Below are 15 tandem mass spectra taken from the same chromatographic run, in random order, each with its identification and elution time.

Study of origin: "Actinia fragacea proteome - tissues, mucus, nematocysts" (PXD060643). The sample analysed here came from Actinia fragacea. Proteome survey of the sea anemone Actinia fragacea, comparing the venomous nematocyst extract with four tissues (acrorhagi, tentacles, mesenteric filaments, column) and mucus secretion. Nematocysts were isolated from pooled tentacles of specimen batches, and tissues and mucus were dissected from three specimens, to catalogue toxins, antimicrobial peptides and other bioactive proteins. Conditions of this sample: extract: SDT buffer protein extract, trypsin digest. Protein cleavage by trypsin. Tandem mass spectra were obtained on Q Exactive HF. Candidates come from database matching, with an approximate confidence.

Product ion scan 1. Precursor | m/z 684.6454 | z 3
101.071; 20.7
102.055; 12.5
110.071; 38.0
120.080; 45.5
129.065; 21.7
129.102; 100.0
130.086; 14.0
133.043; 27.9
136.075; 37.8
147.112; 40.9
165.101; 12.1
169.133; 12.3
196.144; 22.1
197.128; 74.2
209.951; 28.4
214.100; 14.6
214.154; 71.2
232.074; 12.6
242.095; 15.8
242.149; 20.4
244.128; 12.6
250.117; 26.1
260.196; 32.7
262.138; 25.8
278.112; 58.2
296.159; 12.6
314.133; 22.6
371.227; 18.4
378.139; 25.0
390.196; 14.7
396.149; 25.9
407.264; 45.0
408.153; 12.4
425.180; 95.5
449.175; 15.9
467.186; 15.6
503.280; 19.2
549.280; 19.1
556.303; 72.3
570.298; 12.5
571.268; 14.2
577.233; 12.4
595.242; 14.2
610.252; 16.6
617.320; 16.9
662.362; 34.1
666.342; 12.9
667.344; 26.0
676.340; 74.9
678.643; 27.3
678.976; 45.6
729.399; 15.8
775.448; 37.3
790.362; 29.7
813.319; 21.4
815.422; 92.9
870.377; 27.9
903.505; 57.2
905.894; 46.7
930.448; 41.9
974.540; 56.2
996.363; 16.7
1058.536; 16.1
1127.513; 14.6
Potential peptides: {"QIAC(cam)DENYKDPTNLQDK": "high"}
Peak assignments: y1 (147.11); y2 (262.14); y3 (390.20); y4 (503.28); y5 (617.32); y7 (815.42); y8 (930.45); y9 (1058.54); y13 2+ (790.36); y14 2+ (870.38); y15 2+ (905.89); b2 (242.15); y1-H2O (129.10); y1-NH3 (130.09); y2-H2O (244.13); b3-NH3 (296.16); b7-H2O (813.32); b10-H2O 2+ (610.25); a1 (101.07); a2 (214.15); parent-H2O 3+ (678.64); parent-NH3 3+ (678.98); int. DPT (314.13); immonium E (102.06); immonium C(cam) (133.04); immonium Y (136.08)
Elution time: 26.6 minutes

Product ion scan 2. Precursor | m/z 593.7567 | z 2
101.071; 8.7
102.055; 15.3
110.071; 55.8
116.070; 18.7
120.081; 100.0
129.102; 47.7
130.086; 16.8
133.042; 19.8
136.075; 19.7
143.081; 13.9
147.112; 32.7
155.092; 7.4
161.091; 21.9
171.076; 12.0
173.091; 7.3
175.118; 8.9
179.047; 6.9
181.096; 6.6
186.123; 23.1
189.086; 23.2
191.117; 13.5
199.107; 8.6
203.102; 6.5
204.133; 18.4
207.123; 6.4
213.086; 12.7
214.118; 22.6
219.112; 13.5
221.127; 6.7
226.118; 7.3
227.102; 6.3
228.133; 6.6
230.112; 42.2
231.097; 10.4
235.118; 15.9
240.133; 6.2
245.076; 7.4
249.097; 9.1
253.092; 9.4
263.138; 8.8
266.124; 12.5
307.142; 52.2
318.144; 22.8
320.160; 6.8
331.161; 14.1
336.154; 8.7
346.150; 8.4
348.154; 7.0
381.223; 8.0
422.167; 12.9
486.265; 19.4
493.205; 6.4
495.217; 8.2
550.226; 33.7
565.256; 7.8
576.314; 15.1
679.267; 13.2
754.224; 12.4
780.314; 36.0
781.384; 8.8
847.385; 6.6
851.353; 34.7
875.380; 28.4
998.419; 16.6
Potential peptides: {"STFATEGADC(cam)K": "very high"}
Peak assignments: y1 (147.11); y2 (307.14); y3 (422.17); y4 (493.21); y5 (550.23); y6 (679.27); y7 (780.31); y8 (851.35); y9 (998.42); b2 (189.09); b3 (336.15); y1-H2O (129.10); y1-NH3 (130.09); b2-H2O (171.08); b3-H2O (318.14); a2 (161.09); int. AT (173.09); int. FA-CO (191.12); int. TE-CO (203.10); int. TE-H2O (213.09); int. FA (219.11); int. TE (231.10); int. TFA (320.16); immonium E (102.06); immonium F (120.08); immonium C(cam) (133.04)
Elution time: 15.3 minutes

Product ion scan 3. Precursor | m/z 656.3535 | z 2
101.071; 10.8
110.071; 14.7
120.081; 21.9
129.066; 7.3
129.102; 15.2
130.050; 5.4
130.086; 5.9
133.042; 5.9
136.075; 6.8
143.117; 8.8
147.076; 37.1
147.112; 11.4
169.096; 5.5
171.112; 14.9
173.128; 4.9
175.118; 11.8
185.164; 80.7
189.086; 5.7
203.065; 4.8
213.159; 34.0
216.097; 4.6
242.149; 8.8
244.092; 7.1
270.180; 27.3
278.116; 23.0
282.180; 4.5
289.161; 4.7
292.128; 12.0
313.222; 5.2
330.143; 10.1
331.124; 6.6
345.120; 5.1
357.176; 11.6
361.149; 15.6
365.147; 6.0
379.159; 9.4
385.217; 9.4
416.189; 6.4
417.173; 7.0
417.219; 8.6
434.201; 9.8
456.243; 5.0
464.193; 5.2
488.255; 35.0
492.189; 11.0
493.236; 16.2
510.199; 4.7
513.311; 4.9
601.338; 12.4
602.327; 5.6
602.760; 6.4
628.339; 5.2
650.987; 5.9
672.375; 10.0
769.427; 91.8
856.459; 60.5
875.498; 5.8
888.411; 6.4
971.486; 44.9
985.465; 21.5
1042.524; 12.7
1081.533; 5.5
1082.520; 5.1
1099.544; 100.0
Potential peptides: {"VLGADSPAIAQNR": "very high"}
Peak assignments: y1 (175.12); y2 (289.16); y3 (417.22); y4 (488.26); y5 (601.34); y6 (672.38); y7 (769.43); y7 2+ (385.22); y8 (856.46); y9 (971.49); y10 (1042.52); y11 (1099.54); b2 (213.16); b3 (270.18); b5 (456.24); y11-H2O (1081.53); y11-NH3 (1082.52); a2 (185.16); int. GA (129.07); int. LG-CO (143.12); int. PA (169.10); int. LG (171.11); int. DS (203.07); int. LGA (242.15); int. GAD (244.09); int. PAI (282.18); int. GADS (331.12); int. LGAD (357.18); immonium Q (101.07)
Elution time: 28.5 minutes

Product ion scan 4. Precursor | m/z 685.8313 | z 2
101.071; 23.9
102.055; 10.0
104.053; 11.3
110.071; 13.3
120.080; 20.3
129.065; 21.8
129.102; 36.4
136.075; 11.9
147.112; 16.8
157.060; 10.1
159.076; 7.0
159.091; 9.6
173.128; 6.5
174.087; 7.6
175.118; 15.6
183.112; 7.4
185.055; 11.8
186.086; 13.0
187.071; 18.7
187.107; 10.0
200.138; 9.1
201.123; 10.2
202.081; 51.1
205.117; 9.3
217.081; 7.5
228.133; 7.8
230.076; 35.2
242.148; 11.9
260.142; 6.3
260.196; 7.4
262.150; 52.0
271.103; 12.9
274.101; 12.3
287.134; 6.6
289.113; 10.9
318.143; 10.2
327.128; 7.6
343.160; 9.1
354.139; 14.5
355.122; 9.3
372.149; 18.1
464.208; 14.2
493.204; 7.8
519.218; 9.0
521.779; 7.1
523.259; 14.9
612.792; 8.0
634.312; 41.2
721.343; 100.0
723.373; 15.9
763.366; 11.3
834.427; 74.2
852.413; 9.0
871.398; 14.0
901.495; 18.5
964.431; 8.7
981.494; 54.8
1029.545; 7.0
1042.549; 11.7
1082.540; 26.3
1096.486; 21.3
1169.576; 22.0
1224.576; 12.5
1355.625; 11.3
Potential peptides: {"SNSTFLSGLSDSR": "very high"}
Peak assignments: y1 (175.12); y2 (262.15); y4 (464.21); y6 (634.31); y7 (721.34); y8 (834.43); y9 (981.49); y10 (1082.54); y11 (1169.58); b2 (202.08); b3 (289.11); b2-NH3 (185.06); b3-H2O (271.10); b4-H2O (372.15); b5-H2O (519.22); a2 (174.09); int. LS-CO (173.13); int. LS-H2O (183.11); int. LS (201.12); immonium F (120.08)
Elution time: 43.3 minutes

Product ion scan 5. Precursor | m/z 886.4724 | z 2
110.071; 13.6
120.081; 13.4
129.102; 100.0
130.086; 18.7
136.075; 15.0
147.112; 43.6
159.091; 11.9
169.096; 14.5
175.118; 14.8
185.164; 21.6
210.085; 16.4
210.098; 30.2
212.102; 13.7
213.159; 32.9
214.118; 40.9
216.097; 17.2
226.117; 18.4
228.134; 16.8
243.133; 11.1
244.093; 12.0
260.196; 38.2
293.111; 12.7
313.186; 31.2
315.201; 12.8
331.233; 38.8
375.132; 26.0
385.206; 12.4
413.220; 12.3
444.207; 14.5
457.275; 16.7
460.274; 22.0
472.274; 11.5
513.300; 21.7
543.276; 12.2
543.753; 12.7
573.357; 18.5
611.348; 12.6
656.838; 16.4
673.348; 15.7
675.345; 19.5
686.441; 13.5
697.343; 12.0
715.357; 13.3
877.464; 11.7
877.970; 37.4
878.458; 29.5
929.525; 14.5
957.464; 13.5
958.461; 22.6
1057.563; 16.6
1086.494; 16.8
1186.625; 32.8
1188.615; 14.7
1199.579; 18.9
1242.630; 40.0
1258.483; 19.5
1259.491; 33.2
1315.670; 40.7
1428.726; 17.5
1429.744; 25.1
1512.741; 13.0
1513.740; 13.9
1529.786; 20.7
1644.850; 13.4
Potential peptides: {"KNTLEEQNELLEALK": "very high"}
Peak assignments: y1 (147.11); y2 (260.20); y3 (331.23); y4 (460.27); y5 (573.36); y6 (686.44); y8 (929.53); y10 (1186.63); y11 (1315.67); y13 (1529.79); b4 (457.28); b6 (715.36); b8 (957.46); b9 (1086.49); b9 2+ (543.75); b10 (1199.58); b11 2+ (656.84); b13 (1512.74); y1-H2O (129.10); y1-NH3 (130.09); b2-NH3 (226.12); b6-H2O (697.34); parent-H2O 2+ (877.46); b13 iso1 (1513.74)
Elution time: 48.5 minutes

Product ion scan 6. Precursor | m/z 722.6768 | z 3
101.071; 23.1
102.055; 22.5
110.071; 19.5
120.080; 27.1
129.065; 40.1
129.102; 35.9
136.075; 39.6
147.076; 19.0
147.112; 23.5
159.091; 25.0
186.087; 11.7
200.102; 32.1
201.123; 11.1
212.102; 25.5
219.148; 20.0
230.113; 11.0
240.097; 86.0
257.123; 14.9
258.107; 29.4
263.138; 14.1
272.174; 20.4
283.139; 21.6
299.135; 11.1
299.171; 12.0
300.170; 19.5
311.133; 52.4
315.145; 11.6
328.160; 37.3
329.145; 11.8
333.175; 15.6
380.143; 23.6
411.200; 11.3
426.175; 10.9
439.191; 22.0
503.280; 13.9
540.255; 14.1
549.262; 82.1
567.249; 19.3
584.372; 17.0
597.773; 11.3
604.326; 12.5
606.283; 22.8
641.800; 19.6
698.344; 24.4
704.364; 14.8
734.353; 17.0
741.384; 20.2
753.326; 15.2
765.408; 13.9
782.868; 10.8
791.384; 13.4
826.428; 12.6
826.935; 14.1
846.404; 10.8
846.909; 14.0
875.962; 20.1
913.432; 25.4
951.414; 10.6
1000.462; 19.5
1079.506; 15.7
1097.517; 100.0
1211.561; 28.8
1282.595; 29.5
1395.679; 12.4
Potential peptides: {"EQAQQWLANPSGDHTGLGEK": "very high"}
Peak assignments: y1 (147.11); y3 (333.18); y5 (503.28); y6 (604.33); y7 (741.38); y9 (913.43); y10 (1000.46); y11 (1097.52); y11 2+ (549.26); y12 (1211.56); y12 2+ (606.28); y13 (1282.60); y13 2+ (641.80); y14 (1395.68); y14 2+ (698.34); y15 2+ (791.38); b2 (258.11); b3 (329.15); y1-H2O (129.10); y11-H2O (1079.51); y11-H2O 2+ (540.26); y12-NH3 2+ (597.77); y15-NH3 2+ (782.87); y16-H2O 2+ (846.40); b2-H2O (240.10); b3-H2O (311.13); b4-H2O (439.19); b5-H2O (567.25); b6-H2O (753.33); a1 (102.06); a2 (230.11); int. AN (186.09); int. QA (200.10); int. NP (212.10); int. QQ (257.12); int. WL-CO (272.17); int. ANP (283.14); int. NPS (299.14); int. LAN (299.17); int. WL (300.17); int. QW (315.15); int. QAQ (328.16); immonium Q (101.07); immonium H (110.07); immonium W (159.09); y16-H2O 2+ iso1 (846.91)
Elution time: 37.9 minutes

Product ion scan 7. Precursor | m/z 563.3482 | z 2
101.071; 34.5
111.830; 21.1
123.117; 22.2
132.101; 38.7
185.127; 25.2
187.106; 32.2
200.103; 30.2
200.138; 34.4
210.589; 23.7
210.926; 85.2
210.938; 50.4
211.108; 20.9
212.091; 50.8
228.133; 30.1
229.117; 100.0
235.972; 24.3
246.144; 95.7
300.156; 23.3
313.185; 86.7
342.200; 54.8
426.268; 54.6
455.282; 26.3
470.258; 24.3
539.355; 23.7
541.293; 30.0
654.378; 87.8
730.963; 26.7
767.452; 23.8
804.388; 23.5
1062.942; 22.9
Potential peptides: {"IAQILDLINL": "very high"}
Peak assignments: y1 (132.10); y2 (246.14); b2 (185.13); b3 (313.19); b4 (426.27); b5 (539.36); b6 (654.38); y2-H2O (228.13); y2-NH3 (229.12); y3-NH3 (342.20); y4-NH3 (455.28); int. AQ (200.10); int. QILD (470.26); immonium Q (101.07)
Elution time: 77.2 minutes

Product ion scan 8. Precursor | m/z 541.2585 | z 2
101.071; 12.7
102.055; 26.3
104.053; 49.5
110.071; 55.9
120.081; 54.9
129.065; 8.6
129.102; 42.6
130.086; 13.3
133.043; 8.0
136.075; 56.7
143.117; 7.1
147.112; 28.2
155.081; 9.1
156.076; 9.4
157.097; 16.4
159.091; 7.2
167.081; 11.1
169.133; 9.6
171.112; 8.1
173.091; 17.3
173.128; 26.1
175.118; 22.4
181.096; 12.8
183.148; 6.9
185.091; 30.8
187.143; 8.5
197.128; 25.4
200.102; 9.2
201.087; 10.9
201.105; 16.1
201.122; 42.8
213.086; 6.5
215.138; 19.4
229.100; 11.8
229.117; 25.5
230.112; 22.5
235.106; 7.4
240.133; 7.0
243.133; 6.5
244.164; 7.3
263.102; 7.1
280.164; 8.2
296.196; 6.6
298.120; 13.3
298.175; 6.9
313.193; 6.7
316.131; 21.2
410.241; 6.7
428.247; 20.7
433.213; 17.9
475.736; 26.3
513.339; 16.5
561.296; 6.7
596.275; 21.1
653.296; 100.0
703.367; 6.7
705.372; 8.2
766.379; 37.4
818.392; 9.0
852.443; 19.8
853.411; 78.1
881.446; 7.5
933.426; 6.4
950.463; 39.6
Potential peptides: {"MPSIGYGSNR": "very high"}
Peak assignments: y1 (175.12); y4 (433.21); y5 (596.28); y6 (653.30); y7 (766.38); y8 (853.41); y9 (950.46); y9 2+ (475.74); b2 (229.10); b3 (316.13); b3-H2O (298.12); a2 (201.11); int. IG-CO (143.12); int. PS-CO (157.10); int. PS-H2O (167.08); int. IG (171.11); int. SI-CO (173.13); int. PS (185.09); int. SI (201.12); int. PSI-H2O (280.16); int. PSI (298.18); immonium M (104.05); immonium Y (136.08)
Elution time: 27.7 minutes

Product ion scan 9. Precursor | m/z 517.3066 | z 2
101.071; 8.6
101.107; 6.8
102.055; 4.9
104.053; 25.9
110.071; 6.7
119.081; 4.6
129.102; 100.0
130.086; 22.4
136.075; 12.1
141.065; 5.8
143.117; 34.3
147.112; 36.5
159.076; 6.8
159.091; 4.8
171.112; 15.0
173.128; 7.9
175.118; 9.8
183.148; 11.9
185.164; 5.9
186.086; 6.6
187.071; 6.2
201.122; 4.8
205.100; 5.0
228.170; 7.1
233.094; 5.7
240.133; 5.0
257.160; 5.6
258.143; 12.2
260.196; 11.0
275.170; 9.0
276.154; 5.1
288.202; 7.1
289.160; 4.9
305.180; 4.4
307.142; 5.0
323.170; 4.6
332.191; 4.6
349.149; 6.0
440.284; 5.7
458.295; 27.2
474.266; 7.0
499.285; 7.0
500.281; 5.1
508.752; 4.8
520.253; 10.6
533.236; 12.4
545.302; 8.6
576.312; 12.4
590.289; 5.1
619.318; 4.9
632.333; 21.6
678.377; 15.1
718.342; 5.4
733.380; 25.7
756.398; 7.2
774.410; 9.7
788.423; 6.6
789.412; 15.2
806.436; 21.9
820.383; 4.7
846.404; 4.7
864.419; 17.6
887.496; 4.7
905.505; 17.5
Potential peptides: {"KVQGYPTIK": "very high"}
Peak assignments: y1 (147.11); y2 (260.20); y4 (458.30); y6 (678.38); y7 (806.44); y8 (905.51); b2 (228.17); b5 (576.31); b7 (774.41); b8 (887.50); y1-H2O (129.10); y1-NH3 (130.09); y4-H2O (440.28); y7-H2O (788.42); y7-NH3 (789.41); b7-H2O (756.40); a1 (101.11); int. QGY (349.15); immonium Q (101.07); immonium Y (136.08)
Elution time: 14.8 minutes

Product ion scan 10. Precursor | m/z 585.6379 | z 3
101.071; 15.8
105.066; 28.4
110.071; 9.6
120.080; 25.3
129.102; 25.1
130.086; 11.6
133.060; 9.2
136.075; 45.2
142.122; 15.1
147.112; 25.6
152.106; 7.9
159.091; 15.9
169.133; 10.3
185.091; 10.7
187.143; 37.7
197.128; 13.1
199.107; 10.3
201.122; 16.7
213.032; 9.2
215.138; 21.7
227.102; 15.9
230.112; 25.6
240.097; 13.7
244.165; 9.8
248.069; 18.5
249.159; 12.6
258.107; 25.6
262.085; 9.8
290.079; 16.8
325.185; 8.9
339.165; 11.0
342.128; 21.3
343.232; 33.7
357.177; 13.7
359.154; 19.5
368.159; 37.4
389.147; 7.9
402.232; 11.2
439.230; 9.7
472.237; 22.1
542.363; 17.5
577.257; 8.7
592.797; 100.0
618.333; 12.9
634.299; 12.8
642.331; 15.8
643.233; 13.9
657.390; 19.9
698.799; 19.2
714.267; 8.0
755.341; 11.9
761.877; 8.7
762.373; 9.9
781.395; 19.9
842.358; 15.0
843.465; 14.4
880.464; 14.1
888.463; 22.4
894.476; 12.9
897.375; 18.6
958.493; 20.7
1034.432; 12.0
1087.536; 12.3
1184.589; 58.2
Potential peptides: {"LTQEVPEDWDAKPVK": "very high"}
Peak assignments: y1 (147.11); y3 (343.23); y5 (542.36); y6 (657.39); y7 (843.47); y8 (958.49); y9 (1087.54); y10 (1184.59); y10 2+ (592.80); y11 2+ (642.33); b2 (215.14); b4 (472.24); y1-H2O (129.10); y1-NH3 (130.09); y13-H2O 2+ (761.88); y13-NH3 2+ (762.37); b2-H2O (197.13); b3-H2O (325.19); a2 (187.14); int. QEV-H2O (339.17); int. PED (342.13); int. QEV (357.18); int. TQE (359.15); int. PEDWD (643.23); int. PEDWDA (714.27); immonium Q (101.07); immonium W (159.09)
Elution time: 34.4 minutes

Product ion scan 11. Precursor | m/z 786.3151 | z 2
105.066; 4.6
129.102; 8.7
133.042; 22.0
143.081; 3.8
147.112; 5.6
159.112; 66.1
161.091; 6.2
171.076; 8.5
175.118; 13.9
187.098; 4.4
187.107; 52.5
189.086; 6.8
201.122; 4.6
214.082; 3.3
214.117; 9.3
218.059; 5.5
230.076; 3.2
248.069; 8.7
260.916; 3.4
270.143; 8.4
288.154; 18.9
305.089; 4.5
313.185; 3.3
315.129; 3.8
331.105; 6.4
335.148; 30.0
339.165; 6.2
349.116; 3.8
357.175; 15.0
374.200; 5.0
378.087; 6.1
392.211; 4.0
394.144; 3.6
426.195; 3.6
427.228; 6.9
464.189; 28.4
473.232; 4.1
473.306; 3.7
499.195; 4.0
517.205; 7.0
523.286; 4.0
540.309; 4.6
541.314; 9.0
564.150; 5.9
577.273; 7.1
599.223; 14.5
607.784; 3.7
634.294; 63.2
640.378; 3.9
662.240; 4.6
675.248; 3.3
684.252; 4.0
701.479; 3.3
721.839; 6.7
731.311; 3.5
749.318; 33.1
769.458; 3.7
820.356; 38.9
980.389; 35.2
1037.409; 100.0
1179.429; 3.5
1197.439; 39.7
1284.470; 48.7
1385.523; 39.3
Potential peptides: {"SVTSC(cam)GC(cam)ADGLEC(cam)R": "very high"}
Peak assignments: y1 (175.12); y2 (335.15); y3 (464.19); y4 (577.27); y5 (634.29); y6 (749.32); y7 (820.36); y8 (980.39); y9 (1037.41); y10 (1197.44); y10 2+ (599.22); y11 (1284.47); y12 (1385.52); b2 (187.11); b3 (288.15); y6-H2O (731.31); y10-H2O (1179.43); y12-H2O 2+ (684.25); b3-H2O (270.14); b4-H2O (357.18); b5-H2O (517.21); a2 (159.11); int. TS-CO (161.09); int. TS-H2O (171.08); int. TS (189.09); int. VT (201.12); int. C(cam)G (218.06); int. SC(cam) (248.07); int. SC(cam)G (305.09); int. TSC(cam)-H2O (331.11); int. TSC(cam) (349.12); int. C(cam)GC(cam) (378.09); immonium C(cam) (133.04)
Elution time: 22.6 minutes

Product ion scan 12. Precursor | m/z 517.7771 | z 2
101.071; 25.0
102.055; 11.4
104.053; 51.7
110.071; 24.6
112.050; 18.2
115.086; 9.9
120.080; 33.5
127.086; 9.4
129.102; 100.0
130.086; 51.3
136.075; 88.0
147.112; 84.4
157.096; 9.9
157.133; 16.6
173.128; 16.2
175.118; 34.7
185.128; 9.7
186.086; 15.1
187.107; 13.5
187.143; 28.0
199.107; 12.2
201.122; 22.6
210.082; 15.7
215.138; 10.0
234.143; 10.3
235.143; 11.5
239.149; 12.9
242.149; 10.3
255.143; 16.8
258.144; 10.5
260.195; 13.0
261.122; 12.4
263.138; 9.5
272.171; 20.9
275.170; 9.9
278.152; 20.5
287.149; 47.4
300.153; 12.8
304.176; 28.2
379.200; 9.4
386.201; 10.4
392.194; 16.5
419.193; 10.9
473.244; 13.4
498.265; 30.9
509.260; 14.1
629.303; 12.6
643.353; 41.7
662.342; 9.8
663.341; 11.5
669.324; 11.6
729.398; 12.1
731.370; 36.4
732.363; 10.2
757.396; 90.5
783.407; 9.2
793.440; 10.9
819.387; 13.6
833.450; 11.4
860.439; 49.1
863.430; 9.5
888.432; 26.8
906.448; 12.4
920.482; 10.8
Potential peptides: {"FRPLENMK": "very high"}
Peak assignments: y1 (147.11); y2 (278.15); y3 (392.19); y4 2+ (261.12); y6 (731.37); b2 (304.18); b5 (643.35); b6 (757.40); b6 2+ (379.20); b7 (888.43); y1-H2O (129.10); y1-NH3 (130.09); b2-NH3 (287.15); a6 (729.40); a7 (860.44); parent-NH3 2+ (509.26); immonium E (102.06); immonium M (104.05); immonium F (120.08)
Elution time: 20.6 minutes

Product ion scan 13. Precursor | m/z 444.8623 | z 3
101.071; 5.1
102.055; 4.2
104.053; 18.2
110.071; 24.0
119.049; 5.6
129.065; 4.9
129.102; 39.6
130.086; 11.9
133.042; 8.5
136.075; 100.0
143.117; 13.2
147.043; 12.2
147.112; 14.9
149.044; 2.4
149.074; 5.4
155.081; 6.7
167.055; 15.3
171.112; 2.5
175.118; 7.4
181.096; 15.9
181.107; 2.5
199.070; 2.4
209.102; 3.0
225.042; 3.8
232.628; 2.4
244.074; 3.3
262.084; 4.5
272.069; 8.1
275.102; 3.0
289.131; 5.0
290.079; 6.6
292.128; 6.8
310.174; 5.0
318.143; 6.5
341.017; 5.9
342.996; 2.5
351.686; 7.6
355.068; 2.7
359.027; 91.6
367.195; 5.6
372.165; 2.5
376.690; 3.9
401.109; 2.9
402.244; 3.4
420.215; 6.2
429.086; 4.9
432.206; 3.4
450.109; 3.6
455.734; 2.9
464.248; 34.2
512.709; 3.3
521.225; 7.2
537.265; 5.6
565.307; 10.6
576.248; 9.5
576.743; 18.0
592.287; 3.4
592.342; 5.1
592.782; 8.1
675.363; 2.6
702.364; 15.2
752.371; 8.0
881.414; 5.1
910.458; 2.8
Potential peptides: {"YQC(cam)EC(cam)KPGYK": "very high"}
Peak assignments: y1 (147.11); y2 (310.17); y3 (367.20); y4 (464.25); y4 2+ (232.63); y5 (592.34); y6 (752.37); y6 2+ (376.69); y7 (881.41); y8 2+ (521.23); b2 (292.13); y1-H2O (129.10); y1-NH3 (130.09); y7-H2O 2+ (432.21); y8-NH3 2+ (512.71); y9-H2O 2+ (576.25); y9-NH3 2+ (576.74); b2-NH3 (275.10); int. PGY (318.14); int. C(cam)EC(cam) (450.11); immonium Q (101.07); immonium E (102.06); immonium C(cam) (133.04); immonium Y (136.08)
Elution time: 9.1 minutes

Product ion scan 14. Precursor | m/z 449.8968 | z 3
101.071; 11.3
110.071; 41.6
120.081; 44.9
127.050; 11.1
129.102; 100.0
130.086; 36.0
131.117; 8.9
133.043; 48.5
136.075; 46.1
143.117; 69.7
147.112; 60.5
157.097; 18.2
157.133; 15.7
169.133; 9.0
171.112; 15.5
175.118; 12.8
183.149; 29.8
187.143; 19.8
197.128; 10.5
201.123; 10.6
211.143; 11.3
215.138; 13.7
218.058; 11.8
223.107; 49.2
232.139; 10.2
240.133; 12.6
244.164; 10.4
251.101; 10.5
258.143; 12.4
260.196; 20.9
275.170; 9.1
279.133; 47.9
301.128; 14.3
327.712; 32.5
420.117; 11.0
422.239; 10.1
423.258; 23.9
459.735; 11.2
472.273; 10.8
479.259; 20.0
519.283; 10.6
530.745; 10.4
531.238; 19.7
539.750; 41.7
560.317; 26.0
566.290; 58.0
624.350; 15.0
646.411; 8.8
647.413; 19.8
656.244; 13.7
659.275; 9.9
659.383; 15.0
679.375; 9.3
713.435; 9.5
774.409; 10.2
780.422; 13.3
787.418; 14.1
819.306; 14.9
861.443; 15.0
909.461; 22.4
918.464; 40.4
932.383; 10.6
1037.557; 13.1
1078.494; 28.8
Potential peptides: {"VGIC(cam)GSDVHYLK": "very high"}
Peak assignments: y1 (147.11); y2 (260.20); y3 (423.26); y4 (560.32); y5 (659.38); y6 (774.41); y7 (861.44); y8 (918.46); y8 2+ (459.74); y9 (1078.49); y9 2+ (539.75); b2 (157.10); y1-NH3 (130.09); y9-H2O 2+ (530.75); y9-NH3 2+ (531.24); a2 (129.10); int. C(cam)GSD (420.12); immonium H (110.07); immonium C(cam) (133.04); immonium Y (136.08)
Elution time: 30.3 minutes

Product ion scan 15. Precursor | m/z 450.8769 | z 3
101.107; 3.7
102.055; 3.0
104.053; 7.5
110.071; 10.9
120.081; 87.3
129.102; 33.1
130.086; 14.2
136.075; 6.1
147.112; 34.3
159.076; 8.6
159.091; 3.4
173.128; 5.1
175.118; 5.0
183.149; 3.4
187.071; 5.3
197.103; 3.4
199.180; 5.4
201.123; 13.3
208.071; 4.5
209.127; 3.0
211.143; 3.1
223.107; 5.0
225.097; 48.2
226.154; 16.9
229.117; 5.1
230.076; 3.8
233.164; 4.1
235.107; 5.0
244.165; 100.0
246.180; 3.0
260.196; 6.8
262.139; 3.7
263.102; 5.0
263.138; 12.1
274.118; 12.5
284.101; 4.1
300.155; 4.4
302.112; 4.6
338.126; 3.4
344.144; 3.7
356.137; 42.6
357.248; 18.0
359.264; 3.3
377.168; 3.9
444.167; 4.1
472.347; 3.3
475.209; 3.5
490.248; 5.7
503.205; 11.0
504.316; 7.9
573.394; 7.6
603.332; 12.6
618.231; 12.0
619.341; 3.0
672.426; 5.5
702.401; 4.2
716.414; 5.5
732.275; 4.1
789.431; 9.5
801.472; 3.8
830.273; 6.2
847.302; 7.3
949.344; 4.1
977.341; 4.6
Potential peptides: {"SHMFDNDFIPK": "very high"}
Peak assignments: y1 (147.11); y2 (244.17); y3 (357.25); y4 (504.32); y5 (619.34); b2 (225.10); b3 (356.14); b4 (503.21); b5 (618.23); b6 (732.28); b7 (847.30); y1-H2O (129.10); y1-NH3 (130.09); y2-H2O (226.15); b3-H2O (338.13); b7-NH3 (830.27); b8-NH3 (977.34); a2 (197.10); a4 (475.21); int. IP-CO (183.15); int. IP (211.14); int. DN (230.08); int. FD-CO (235.11); int. FD (263.10); immonium K (101.11); immonium M (104.05); immonium H (110.07); immonium F (120.08)
Elution time: 42.1 minutes